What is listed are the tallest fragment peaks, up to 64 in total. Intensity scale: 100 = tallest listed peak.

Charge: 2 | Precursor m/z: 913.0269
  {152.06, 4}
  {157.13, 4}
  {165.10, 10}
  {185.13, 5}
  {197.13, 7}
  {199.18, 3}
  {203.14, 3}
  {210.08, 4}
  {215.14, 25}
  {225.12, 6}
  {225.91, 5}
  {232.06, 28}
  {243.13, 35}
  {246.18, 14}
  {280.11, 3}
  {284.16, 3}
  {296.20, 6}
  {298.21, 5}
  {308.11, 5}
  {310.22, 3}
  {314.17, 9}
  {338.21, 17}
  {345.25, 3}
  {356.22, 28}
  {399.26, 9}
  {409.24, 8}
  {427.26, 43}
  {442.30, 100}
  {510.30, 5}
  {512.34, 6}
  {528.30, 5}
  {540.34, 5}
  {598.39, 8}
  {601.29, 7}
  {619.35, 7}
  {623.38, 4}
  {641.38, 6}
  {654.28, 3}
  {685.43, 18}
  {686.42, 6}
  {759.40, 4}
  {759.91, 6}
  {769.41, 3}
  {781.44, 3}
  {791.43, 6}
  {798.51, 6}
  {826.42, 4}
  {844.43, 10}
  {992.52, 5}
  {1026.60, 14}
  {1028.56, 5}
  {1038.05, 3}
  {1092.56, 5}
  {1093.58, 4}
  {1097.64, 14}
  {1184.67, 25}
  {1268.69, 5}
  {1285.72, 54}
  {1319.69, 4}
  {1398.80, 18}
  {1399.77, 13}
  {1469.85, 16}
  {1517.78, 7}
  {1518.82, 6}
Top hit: ELIAITSANNISGVPVVK (prob. 99%)
Modified residues: none
Molecular formula: C81H141N21O26
Monoisotopic mass: 1824.0357 Da
Intensity explained: 71%
Precursor neutral mass: 1824.039 Da
Residues the ladder does not order: E1-L2, G13-V14, V17-K18
Ion assignments: y4 = 442.30, y13 = 1285.72, b4 = 427.26, b2 = 243.13, b3 = 356.22, y12 = 1184.67, a2 = 215.14, y14 = 1398.80, y7 = 685.43, b3-H2O = 338.21, y15 = 1469.85, y10 = 1026.60, y11 = 1097.64, y2 = 246.18, a4 = 399.26, y6 = 598.39, b4-H2O = 409.24, int. VP = 197.13, a5 = 512.34, b2-H2O = 225.12, int. VPV = 296.20, y8 = 798.51, int. LIA = 298.21, int. IA = 185.13, b5 = 540.34, y13-NH3 = 1268.69, b6-H2O = 623.38, int. IA-CO = 157.13, y3 = 345.25

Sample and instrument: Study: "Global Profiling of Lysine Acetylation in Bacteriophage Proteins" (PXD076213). Proteins were digested with trypsin. Setup: Q Exactive HF, HCD.